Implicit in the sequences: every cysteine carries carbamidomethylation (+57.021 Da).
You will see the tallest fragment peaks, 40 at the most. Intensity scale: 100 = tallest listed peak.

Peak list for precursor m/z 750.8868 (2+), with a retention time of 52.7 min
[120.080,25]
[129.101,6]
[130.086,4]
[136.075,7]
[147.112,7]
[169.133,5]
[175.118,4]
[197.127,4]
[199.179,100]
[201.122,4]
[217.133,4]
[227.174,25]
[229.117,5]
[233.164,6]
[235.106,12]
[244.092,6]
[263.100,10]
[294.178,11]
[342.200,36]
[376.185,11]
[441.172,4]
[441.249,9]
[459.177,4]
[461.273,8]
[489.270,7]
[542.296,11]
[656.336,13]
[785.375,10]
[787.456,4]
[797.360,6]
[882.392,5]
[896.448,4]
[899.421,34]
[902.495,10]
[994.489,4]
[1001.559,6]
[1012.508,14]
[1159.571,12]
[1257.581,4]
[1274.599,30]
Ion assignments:
y(1) 147.112
y(2) 294.178
y(3) 441.249
y(4) 542.296
y(5) 656.336
y(6) 785.375
y(7) 899.421
y(8) 1012.508
y(9) 1159.571
y(10) 1274.599
b(2) 227.174
b(3) 342.200
b(4) 489.270
y(1)-H2O 129.101
y(1)-NH3 130.086
y(7)-NH3 882.392
y(8)-H2O 994.489
y(10)-NH3 1257.581
a(2) 199.179
a(4) 461.273
ID-CO internal 201.122
ID internal 229.117
DF-CO internal 235.106
NE internal 244.092
DF internal 263.100
IDF internal 376.185
imm(F) 120.080
Putative IDs:
#1 LIDFINENTFFK	0.99
Formula: C72H105N15O20
Calculated mass: 1499.7660 Da
Precursor mass error: -4.7 ppm
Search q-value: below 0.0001
Observed mass: 1499.759 Da
Order taken from the database: none

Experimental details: The peptides come from proteins digested with trypsin. Instrument: Orbitrap Exploris 480, HCD.